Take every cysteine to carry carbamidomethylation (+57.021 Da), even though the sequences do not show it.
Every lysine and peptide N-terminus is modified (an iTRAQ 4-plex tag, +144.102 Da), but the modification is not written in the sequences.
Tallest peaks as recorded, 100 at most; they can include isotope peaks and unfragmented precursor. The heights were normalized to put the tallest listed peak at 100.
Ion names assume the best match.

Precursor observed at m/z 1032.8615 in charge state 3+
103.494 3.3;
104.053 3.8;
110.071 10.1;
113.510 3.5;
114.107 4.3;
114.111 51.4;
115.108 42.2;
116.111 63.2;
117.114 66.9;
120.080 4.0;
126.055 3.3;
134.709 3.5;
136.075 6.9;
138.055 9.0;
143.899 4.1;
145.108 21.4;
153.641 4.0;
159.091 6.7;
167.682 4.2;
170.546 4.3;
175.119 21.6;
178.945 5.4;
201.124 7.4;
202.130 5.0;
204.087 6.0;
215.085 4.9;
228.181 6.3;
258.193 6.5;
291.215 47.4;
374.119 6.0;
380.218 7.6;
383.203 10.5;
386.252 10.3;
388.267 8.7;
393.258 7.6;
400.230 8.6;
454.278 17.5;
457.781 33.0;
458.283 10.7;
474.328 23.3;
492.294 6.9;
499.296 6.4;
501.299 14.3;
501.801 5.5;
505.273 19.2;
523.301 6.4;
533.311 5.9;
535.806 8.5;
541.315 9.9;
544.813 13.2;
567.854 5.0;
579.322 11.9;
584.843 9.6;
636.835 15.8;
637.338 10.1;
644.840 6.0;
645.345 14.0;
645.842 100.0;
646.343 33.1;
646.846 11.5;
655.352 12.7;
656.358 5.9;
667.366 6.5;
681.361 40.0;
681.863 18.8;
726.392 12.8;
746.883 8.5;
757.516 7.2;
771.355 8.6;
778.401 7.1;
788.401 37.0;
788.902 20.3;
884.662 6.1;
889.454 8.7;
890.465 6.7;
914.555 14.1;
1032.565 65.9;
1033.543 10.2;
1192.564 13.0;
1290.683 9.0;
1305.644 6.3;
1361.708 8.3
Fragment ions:
| m/z | ion |
|---|---|
| 291.215 | y1 +K |
| 454.278 | y2 +Y |
| 541.315 | y3 +S |
| 655.352 | y4 +N |
| 726.392 | y5 +A |
| 889.454 | y6 +Y |
| 1192.564 | y9 +STD |
| 1305.644 | y10 +L |
| 202.130 | b1 +G |
| 474.328 | b2 +K |
| 393.258 | b5(2+) +PTL |
| 914.555 | b6 +E |
| 457.781 | b6(2+) |
| 501.299 | b7(2+) +S |
| 544.813 | b8(2+) +S |
| 1290.683 | b10 +SD |
| 645.842 | b10(2+) |
| 1361.708 | b11 +A |
| 681.361 | b11(2+) |
| 746.883 | b12(2+) +M |
| 523.301 | y3-18 |
| 637.338 | y4-18 |
| 492.294 | b7-18(2+) |
| 535.806 | b8-18(2+) |
| 579.322 | b9-18(2+) |
| 636.835 | b10-18(2+) |
| 788.401 | b13-18(2+) |
| 201.124 | internal-TV |
| 104.053 | imm. M |
| 136.075 | imm. Y |
| 145.108 | intact tag |
| 114.107 | reporter ion |
| 114.111 | reporter ion |
| 115.108 | reporter ion |
| 116.111 | reporter ion |
| 117.114 | reporter ion |
| 458.283 | b6(2+) iso1 |
| 501.801 | b7(2+) iso1 |
| 646.343 | b10(2+) iso1 |
| 646.846 | b10(2+) iso2 |
| 656.358 | y4 iso1 |
| 681.863 | b11(2+) iso1 |
| 788.902 | b13-18(2+) iso1 |
| 890.465 | y6 iso1 |
Best candidate: GKPTLESSSDAMTVVLSTDYANSYK, probability 99%
Modified residues: only the fixed ones | Precursor error: -2.3 ppm | Matched intensity: 72% | Bond coverage: 17 of 24 | Source protein: CUB and zona pellucida-like domain-containing protein 1 (Cuzd1, P70412) | Residues: 232-256 | Order not shown by the fragments: P3-L5, S9-D10, T13-V15, S17-D19

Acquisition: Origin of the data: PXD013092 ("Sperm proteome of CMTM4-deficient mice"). Derived from Mus musculus. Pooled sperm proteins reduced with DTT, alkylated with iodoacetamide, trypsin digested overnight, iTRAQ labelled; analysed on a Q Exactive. Sample details: material: sperm; itraq mix: Cmtm4 knockout and wild type. Digestion protease: trypsin. The instrument in this experiment was Q Exactive.